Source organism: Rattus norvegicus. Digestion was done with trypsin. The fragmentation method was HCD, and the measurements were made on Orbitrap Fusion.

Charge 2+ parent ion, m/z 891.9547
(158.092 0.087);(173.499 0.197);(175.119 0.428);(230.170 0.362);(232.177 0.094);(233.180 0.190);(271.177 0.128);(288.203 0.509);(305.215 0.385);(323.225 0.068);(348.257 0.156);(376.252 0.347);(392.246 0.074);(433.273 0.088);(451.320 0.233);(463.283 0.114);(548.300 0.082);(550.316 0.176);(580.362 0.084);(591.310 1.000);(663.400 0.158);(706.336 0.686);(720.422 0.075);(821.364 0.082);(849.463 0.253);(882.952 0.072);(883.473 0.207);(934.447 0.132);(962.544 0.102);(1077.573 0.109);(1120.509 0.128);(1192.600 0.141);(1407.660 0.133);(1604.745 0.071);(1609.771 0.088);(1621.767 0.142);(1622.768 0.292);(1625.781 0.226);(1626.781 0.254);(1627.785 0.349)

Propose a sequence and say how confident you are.
(tmtpro)-ASSLGEIDDSSELR
Est. probability: 99%
Other possibilities: none close

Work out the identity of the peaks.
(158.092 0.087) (y1-17);(173.499 0.197) (unknown);(175.119 0.428) (y1);(230.170 0.362) (unknown);(232.177 0.094) (unknown);(233.180 0.190) (unknown);(271.177 0.128) (y2-17);(288.203 0.509) (y2);(305.215 0.385) (cleaved tag);(323.225 0.068) (unknown);(348.257 0.156) (a1);(376.252 0.347) (b1);(392.246 0.074) (unknown);(433.273 0.088) (unknown);(451.320 0.233) (unknown);(463.283 0.114) (b2);(548.300 0.082) (unknown);(550.316 0.176) (b3);(580.362 0.084) (unknown);(591.310 1.000) (y5);(663.400 0.158) (b4);(706.336 0.686) (y6);(720.422 0.075) (b5);(821.364 0.082) (y7);(849.463 0.253) (b6);(882.952 0.072) (p-18^2+);(883.473 0.207) (unknown);(934.447 0.132) (y8);(962.544 0.102) (b7);(1077.573 0.109) (b8);(1120.509 0.128) (y10);(1192.600 0.141) (b9);(1407.660 0.133) (y13);(1604.745 0.071) (unknown);(1609.771 0.088) (unknown);(1621.767 0.142) (unknown);(1622.768 0.292) (unknown);(1625.781 0.226) (unknown);(1626.781 0.254) (unknown);(1627.785 0.349) (unknown)